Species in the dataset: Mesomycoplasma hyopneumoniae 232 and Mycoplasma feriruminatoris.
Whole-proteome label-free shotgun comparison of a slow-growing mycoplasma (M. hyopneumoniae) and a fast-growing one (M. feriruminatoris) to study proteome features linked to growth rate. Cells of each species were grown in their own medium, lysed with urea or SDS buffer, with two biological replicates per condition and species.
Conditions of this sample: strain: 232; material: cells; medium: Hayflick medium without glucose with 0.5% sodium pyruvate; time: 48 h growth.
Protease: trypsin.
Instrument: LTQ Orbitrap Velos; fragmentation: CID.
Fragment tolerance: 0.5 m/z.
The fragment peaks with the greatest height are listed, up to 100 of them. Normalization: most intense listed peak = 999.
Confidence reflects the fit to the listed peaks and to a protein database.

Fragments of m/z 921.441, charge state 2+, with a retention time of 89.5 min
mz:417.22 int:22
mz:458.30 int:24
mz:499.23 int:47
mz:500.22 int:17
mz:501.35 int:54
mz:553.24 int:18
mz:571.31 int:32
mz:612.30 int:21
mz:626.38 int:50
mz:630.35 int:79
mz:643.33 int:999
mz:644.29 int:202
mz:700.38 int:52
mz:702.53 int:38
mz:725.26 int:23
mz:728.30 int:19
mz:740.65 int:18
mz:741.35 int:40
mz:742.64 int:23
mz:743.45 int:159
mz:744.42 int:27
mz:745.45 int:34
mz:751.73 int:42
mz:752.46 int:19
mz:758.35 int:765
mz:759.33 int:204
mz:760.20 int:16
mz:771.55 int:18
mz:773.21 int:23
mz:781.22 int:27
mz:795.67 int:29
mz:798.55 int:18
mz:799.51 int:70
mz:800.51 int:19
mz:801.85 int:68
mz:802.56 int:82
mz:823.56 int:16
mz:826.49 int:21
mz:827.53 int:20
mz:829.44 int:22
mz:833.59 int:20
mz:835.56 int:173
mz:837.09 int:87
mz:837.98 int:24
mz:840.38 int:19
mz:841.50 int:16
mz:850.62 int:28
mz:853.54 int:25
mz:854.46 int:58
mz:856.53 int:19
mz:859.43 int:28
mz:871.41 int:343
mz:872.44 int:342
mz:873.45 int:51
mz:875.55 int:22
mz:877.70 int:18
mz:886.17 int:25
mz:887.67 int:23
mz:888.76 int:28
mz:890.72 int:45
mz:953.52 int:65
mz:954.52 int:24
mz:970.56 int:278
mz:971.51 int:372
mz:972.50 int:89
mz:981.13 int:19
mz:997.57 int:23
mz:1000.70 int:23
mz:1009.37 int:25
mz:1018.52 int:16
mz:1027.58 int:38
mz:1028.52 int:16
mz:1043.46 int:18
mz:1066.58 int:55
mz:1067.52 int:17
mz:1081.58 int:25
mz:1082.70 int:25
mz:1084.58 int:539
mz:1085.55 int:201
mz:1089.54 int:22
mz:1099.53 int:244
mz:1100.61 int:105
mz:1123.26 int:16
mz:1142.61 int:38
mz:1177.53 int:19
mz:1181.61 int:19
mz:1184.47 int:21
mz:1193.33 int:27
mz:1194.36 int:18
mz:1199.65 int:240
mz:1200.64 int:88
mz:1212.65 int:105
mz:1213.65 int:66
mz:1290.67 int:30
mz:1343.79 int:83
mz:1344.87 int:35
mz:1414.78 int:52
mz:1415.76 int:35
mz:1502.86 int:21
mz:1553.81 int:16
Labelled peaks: {"y3 +QNR": 417.22, "y5 +PE": 643.33, "y6 +D": 758.35, "y7 +L": 871.41, "y8 +V": 970.56, "y9 +E": 1099.53, "y10 +L": 1212.65, "y11 +M": 1343.79, "y12 +A": 1414.78, "y15++ +PSA": 835.56, "b6": 499.23, "b7 +M": 630.35, "b10 +LEV": 971.51, "b11 +L": 1084.58, "b12 +D": 1199.65, "b15 +PEQ": 1553.81, "y5-NH3": 626.38, "y6-NH3": 741.35, "y7-H2O": 853.54, "y9-H2O": 1081.58, "b7-H2O": 612.30, "b11-H2O": 1066.58, "b12-H2O": 1181.61, "b8 or y13++": 743.45, "b6 13C": 500.22, "y5 13C": 644.29, "y6 13C": 759.33, "b10 13C": 972.50, "b11-H2O 13C": 1067.52, "b11 13C": 1085.55, "y9 13C": 1100.61, "b12 13C": 1200.64, "y10 13C": 1213.65, "y11 13C": 1344.87, "y12 13C": 1415.76}
Candidates, best first:
- GDPSAAMLEVLDPEQNR (99%)
Mods: none
Chemical formula: C76H124N22O29S
Monoisotopic mass: 1840.8625 Da
Explained intensity: 72%
Cleavages seen: 11 of 16
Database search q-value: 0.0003
Taxon: Mesomycoplasma hyopneumoniae
Measured neutral mass: 1840.867 Da
Residues whose order the peaks leave open: G1-D2, P3-A5, P13-E14, N16-R17